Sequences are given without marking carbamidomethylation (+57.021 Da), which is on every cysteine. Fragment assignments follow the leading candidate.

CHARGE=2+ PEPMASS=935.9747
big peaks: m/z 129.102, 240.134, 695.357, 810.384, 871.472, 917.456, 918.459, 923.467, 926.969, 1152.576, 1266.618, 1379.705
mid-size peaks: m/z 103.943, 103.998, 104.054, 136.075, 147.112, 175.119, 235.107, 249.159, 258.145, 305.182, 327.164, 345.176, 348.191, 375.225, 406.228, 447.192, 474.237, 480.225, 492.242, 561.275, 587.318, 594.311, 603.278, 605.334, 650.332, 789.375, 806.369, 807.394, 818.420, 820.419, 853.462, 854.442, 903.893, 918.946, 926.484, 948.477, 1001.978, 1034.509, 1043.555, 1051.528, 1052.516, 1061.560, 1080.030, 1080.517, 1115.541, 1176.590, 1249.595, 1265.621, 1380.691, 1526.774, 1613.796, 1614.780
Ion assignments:
147.112 y1+ +K
305.182 y3+ +GT
406.228 y4+ +T
594.311 y6+ +ST
695.357 y7+ +T
810.384 y8+ +N(deam)
923.467 y9+ +L
1051.528 y10+ +Q
1152.576 y11+ +T
1266.618 y12+ +N
1379.705 y13+ +L
1526.774 y14+ +F
1613.796 y15+ +S
807.394 y15++
258.145 b2+ +EK
345.176 b3+ +S
492.242 b4+ +F
605.334 b5+ +L
820.419 b7+ +NT
948.477 b8+ +Q
1061.560 b9+ +L
1176.590 b10+ +N(deam)
129.102 y1-H2O+
1034.509 y10-NH3+
1249.595 y12-NH3+
240.134 b2-H2O+
327.164 b3-H2O+
474.237 b4-H2O+
587.318 b5-H2O+
1043.555 b9-H2O+
926.969 prec-H2O++
235.107 int SF
348.191 int SFL
Potential peptides:
#1 EKSFLNTQLN(deam)TSTTGTK, 0.99
Precursor error: +1.5 ppm
Explained intensity: 56%
Bonds covered: 13 of 16

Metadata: Cleaved with trypsin. Mass spectrometer: Orbitrap Exploris 480. Fragmentation method: HCD.